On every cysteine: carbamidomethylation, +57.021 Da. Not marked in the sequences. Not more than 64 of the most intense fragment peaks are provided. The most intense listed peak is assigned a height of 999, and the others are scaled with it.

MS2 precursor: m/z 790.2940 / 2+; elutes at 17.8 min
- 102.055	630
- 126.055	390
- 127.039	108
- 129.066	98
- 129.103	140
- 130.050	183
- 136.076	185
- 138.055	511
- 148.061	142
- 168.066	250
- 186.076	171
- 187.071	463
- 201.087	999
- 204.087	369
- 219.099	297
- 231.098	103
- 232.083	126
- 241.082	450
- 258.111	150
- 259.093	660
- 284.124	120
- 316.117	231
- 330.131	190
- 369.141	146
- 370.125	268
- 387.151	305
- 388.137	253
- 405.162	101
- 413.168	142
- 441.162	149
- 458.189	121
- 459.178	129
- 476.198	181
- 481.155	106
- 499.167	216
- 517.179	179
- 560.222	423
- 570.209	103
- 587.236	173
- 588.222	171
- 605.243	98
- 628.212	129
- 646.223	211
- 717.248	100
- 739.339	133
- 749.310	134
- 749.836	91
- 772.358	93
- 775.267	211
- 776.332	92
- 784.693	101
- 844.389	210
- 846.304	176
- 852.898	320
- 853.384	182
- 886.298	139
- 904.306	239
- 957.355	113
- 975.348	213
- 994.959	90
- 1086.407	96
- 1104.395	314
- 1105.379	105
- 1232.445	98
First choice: EEEEEEEAEAGEEA, near certain
Formula: C61H90N14O35; Error: +2.6 ppm; Explained intensity: 56%; Backbone bonds with an ion: 11 of 13; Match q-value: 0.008; From protein: Chromogranin-A (CHGA, P10645); Protein positions: 230-243; Residues the ladder does not order: E13-A14
Explained peaks: 219.099 -> y2, 405.162 -> y4, 476.198 -> y5, 605.243 -> y6, 259.093 -> b2, 388.137 -> b3, 517.179 -> b4, 646.223 -> b5, 775.267 -> b6, 904.306 -> b7, 975.348 -> b8, 1104.395 -> b9, 1232.445 -> b11, 201.087 -> y2-H2O, 330.131 -> y3-H2O, 387.151 -> y4-H2O, 458.189 -> y5-H2O, 587.236 -> y6-H2O, 241.082 -> b2-H2O, 370.125 -> b3-H2O, 499.167 -> b4-H2O, 628.212 -> b5-H2O, 886.298 -> b7-H2O, 102.055 -> a1, 231.098 -> a2, 129.066 -> internal AG, 187.071 -> internal GE, 258.111 -> internal EAG, 316.117 -> internal GEE

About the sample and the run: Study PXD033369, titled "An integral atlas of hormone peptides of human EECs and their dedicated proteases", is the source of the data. Sample from Homo sapiens. Human ileum-derived organoids with doxycycline-inducible NEUROG3 were differentiated into enteroendocrine cells to study prohormone processing. CRISPR-Cas9 knockouts of hormone-processing proteases (PCSK1, PCSK2, PCSK1/PCSK2, CPE, CPB1 and others) were compared with parental and wild-type sibling clones by peptidomics of intracellular lysates and stimulated secretomes, in technical triplicates. Experimental condition: genotype: wild type. The peptides were analyzed without enzymatic digestion. Instrument of acquisition: Orbitrap Exploris 480.